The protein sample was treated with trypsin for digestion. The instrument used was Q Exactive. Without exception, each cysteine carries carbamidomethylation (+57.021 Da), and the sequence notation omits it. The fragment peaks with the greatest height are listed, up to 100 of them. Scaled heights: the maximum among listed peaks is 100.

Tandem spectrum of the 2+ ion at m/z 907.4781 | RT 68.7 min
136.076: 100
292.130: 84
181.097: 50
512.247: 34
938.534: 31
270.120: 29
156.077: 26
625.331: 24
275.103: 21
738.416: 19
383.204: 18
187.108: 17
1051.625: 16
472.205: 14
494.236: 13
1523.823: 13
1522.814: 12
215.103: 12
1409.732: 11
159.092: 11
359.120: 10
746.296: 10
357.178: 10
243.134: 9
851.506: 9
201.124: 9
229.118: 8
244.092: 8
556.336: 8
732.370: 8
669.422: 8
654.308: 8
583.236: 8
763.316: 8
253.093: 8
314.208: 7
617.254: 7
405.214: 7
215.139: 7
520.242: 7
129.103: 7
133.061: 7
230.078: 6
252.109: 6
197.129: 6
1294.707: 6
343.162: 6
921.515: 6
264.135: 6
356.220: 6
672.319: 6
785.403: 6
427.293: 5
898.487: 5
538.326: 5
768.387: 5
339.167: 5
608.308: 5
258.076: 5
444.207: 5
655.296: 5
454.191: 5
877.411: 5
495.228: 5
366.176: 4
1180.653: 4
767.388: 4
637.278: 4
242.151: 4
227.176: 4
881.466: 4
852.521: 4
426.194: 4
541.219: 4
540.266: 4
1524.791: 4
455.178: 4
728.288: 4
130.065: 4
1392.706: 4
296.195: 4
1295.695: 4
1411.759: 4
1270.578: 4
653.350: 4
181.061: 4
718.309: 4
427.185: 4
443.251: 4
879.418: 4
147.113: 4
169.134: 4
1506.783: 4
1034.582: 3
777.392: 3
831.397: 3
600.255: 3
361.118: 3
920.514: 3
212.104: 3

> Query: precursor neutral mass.
The calculation (m/z − 1.00728) × 2 returns 1812.942 Da.

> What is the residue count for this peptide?
It contains 15 residues.

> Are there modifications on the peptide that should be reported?
None to report.

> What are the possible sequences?
YQLDNEISLLIELNH - 0.99

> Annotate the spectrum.
Imm-Y at 136.076; y1 at 156.077; internal IS at 201.124; internal EI-CO at 215.139; internal LL at 227.176; internal LD at 229.118; internal DN at 230.078; internal QL at 242.151; internal EI at 243.134; internal NE at 244.092; y2-H2O at 252.109; y2-NH3 at 253.093; a2 at 264.135; y2 at 270.120; b2-NH3 at 275.103; b2 at 292.130; internal ISL-H2O at 296.195; internal ISL at 314.208; internal LDN at 343.162; internal LIE at 356.220; internal QLD at 357.178; internal DNE at 359.120; y3-NH3 at 366.176; y3 at 383.204; b3 at 405.214; internal ISLL at 427.293; internal EISL at 443.251; internal NEIS at 444.207; internal LDNE at 472.205; y4-H2O at 494.236; y4 at 512.247; b4 at 520.242; y5-NH3 at 608.308; b5-NH3 at 617.254; y5 at 625.331; y6 at 738.416; b6-NH3 at 746.296; y7 at 851.506; y8-H2O at 920.514; y8 at 938.534; y9-NH3 at 1034.582; y9 at 1051.625; y10 at 1180.653; y11 at 1294.707; y12-NH3 at 1392.706; y12 at 1409.732; y13 at 1522.814; y13 M+1 at 1523.823

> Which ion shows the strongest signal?
The peak at m/z 136.076 is the ion Imm-Y, which here means the immonium ion of tyrosine.

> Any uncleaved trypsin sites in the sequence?
No.

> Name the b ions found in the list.
b2, b3 and b4.

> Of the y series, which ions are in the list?
y1, y2, y3, y4, y5, y6, y7, y8, y9, y10, y11, y12 and y13.